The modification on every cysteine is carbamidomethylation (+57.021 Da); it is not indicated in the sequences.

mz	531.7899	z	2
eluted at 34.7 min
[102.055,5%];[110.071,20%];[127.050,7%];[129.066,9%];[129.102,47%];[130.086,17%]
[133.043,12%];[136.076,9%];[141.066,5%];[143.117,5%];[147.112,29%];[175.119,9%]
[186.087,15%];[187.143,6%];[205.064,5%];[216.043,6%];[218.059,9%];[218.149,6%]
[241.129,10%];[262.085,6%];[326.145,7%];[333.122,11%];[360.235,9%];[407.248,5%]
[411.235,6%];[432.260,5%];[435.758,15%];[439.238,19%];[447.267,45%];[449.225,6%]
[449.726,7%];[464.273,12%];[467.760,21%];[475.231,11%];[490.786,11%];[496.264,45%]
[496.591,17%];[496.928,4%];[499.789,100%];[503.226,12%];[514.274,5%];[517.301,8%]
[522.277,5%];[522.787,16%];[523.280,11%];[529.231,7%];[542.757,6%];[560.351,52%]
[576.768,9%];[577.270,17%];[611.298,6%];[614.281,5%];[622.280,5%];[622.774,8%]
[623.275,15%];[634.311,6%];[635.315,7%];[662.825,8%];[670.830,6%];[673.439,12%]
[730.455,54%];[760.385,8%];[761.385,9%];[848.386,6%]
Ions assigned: 147.112 -> y1, 360.235 -> y3, 447.267 -> y4, 560.351 -> y5, 673.439 -> y6, 730.455 -> y7, 467.760 -> y9 2+, 129.066 -> b2, 186.087 -> b3, 333.122 -> b4, 503.226 -> b6, 129.102 -> y1-H2O, 130.086 -> y1-NH3, 435.758 -> y9-CH4SO 2+, 326.145 -> b5-CH4SO, 475.231 -> a6, 499.789 -> precursor-CH4SO 2+, 522.787 -> precursor-H2O 2+, 523.280 -> precursor-NH3 2+, 205.064 -> GM(+15.99) internal, 262.085 -> GGM(+15.99) internal
Shortlist: {"AGGM(+15.99)GLISGRK": "99%"}
Modified residues: oxidation on M4 | Formula: C43H79N15O14S | Explained intensity: 56% | Bonds covered: 8 of 10 | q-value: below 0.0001 | Observed mass: 1061.565 Da | Order not shown by the fragments: A1-G2, G9-R10

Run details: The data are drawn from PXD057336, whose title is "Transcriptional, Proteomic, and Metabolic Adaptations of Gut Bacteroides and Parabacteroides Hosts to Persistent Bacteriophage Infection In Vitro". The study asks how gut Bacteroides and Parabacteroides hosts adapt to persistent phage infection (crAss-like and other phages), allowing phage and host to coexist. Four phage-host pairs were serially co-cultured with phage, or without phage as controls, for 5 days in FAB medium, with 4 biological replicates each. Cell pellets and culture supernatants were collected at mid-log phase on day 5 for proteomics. The sample was digested using trypsin. Measured on Orbitrap Exploris 480 (HCD).